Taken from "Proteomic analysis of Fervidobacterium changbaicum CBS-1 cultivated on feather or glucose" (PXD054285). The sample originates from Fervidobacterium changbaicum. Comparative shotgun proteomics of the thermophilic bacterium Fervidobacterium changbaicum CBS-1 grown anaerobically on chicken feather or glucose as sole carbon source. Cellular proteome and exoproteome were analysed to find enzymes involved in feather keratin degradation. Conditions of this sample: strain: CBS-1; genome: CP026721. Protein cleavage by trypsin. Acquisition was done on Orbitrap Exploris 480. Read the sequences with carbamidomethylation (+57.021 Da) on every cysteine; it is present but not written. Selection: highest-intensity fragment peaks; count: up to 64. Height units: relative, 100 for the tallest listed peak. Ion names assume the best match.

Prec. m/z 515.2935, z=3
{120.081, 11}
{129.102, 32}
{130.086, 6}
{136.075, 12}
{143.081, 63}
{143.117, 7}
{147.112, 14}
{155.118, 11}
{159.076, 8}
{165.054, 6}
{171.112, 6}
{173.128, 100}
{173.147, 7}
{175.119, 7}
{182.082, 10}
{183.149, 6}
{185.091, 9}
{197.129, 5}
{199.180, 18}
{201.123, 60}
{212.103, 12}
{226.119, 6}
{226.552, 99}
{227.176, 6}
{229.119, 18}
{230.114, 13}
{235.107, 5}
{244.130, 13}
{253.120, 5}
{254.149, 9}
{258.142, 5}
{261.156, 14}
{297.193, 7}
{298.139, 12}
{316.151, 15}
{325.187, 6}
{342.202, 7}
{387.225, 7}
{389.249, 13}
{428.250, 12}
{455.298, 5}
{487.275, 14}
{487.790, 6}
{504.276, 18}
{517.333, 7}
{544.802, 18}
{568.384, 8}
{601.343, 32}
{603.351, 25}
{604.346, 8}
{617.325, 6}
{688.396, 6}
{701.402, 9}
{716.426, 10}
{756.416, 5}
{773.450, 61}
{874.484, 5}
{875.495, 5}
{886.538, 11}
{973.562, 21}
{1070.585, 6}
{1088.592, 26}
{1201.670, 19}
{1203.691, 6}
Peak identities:
129.102  y1-18
130.086  y1-17
143.081  b2
143.117  int LG-28
147.112  y1
159.076  int AS
171.112  int LG
173.128  int SI-28
199.180  int IL-28
201.123  int SI
212.103  b3-18
227.176  int IL
229.119  int LD
230.114  b3
244.130  y2-17
261.156  y2
298.139  int LDS-18
316.151  int LDS
325.187  b4-18
342.202  int ILD
387.225  y7^2+
389.249  y3
504.276  y4
544.802  y10^2+
601.343  y11^2+
603.351  y5
701.402  y13^2+
716.426  y6
756.416  y7-17
773.450  y7
886.538  y8
973.562  y9
1070.585  y10-18
1088.592  y10
1201.670  y11
What it could be: {"AASILDSLGLVDKNK": "99%"}
Cleavages seen: 13 of 14
Species: Fervidobacterium changbaicum
Neutral mass: 1542.859 Da
Residues the ladder does not order: none